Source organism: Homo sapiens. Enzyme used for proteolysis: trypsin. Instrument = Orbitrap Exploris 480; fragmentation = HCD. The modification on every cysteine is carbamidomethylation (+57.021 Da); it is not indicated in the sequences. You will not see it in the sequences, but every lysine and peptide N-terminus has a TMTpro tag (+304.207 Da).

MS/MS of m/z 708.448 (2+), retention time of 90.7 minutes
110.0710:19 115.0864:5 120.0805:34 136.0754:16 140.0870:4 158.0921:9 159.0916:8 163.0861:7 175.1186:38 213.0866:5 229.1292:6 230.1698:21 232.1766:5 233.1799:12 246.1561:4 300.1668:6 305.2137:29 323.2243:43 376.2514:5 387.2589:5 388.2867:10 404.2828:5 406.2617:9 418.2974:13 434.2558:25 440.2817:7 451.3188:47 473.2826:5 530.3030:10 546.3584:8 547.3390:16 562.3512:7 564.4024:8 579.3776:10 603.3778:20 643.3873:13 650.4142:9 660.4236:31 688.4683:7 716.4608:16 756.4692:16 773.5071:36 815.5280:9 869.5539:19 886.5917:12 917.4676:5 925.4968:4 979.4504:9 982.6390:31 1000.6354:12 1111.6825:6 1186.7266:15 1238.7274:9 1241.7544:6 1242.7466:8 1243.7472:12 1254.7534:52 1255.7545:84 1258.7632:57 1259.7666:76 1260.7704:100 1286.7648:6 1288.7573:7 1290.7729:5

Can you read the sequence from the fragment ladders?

In neutral form, the 2+ precursor at m/z 708.448 has a mass of 1414.881 Da.

y series, read from the C-terminus, beginning at water plus a proton (19.018):
y1 175.1186: +156.1008 = R
y2 246.1561: +71.0375 = A
y(n) 473.2826: +227.1265 = a mass that would fit A + R, or L/I + N, or Q + V
y(n) 530.3030: +57.0204 = G
y(n) 643.3873: +113.0843 = L/I
y(n) 756.4692: +113.0819 = L/I
y(n) 869.5539: +113.0847 = L/I
y(n) 982.6390: +113.0851 = L/I
Last y ion to MH+: 433.25 = E with the terminal +304.21

Stepping through the b ions from the N-terminus, beginning from a proton (1.007):
b1 434.2558: +433.2485 = E with the terminal +304.21
b2 547.3390: +113.0832 = L/I
b3 660.4236: +113.0846 = L/I
b4 773.5071: +113.0835 = L/I
b5 886.5917: +113.0846 = L/I
b(n) 1000.6354: +114.0437 = tentatively N, or G + G

From b 1000.6354, y 473.2826 and the neutral mass: 57.02 = G
From b 1000.6354, y 246.1561 and the neutral mass: 170.10 = a mass that would fit A + V, or G + L/I

So far the sequence reads ELLLLGG<170.10>AR, with masses in place of the unread parts. L = Leu or Ile.

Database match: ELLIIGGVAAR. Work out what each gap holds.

The gap of 170.10 is VA, calculated 170.106.
Whole peptide: calculated 1414.883 Da, measured 1414.881.

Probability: 99%
Identified fragments: {"158.09": "y1-NH3", "175.12": "y1", "229.13": "y2-NH3", "246.16": "y2", "300.17": "y3-NH3", "305.21": "cleaved tag", "406.26": "a1", "434.26": "b1", "473.28": "y5", "530.30": "y6", "547.34": "b2", "643.39": "y7", "660.42": "b3", "756.47": "y8", "773.51": "b4", "869.55": "y9", "886.59": "b5", "982.64": "y10", "1000.64": "b7"}